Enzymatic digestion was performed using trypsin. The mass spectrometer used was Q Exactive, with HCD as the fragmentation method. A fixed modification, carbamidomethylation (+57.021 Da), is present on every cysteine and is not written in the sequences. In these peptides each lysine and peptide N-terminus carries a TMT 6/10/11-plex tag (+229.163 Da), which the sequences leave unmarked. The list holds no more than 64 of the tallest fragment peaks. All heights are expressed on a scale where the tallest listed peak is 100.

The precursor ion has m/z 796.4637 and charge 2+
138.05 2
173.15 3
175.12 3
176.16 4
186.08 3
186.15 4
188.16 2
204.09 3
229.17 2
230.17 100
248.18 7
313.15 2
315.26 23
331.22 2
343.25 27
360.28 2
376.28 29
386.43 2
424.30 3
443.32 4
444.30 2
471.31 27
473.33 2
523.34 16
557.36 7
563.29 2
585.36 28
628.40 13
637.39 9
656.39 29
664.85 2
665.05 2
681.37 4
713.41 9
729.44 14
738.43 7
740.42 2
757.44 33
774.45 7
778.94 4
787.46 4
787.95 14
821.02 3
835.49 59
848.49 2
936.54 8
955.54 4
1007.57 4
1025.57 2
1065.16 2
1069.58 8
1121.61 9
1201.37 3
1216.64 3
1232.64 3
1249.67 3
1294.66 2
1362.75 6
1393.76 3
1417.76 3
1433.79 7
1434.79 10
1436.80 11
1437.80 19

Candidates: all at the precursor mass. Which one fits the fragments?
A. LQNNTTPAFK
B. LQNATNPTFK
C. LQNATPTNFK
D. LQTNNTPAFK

Option: C; peptide: LQNATPTNFK.

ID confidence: 99%
Assignments:
- intact tag, 230.17
- int(PTN), 313.15
- a1, 315.26
- b1, 343.25
- y1, 376.28
- a2, 443.32
- b2, 471.31
- y2, 523.34
- a3, 557.36
- b3, 585.36
- a4, 628.40
- y3, 637.39
- b4, 656.39
- a5, 729.44
- y4, 738.43
- b5-NH3, 740.42
- b5, 757.44
- precursor-H2O²⁺, 787.46
- precursor-NH3²⁺, 787.95
- y5, 835.49
- y6, 936.54
- b7, 955.54
- y7, 1007.57
- b8, 1069.58
- y8, 1121.61
- b9, 1216.64
- y9-NH3, 1232.64
- y9, 1249.67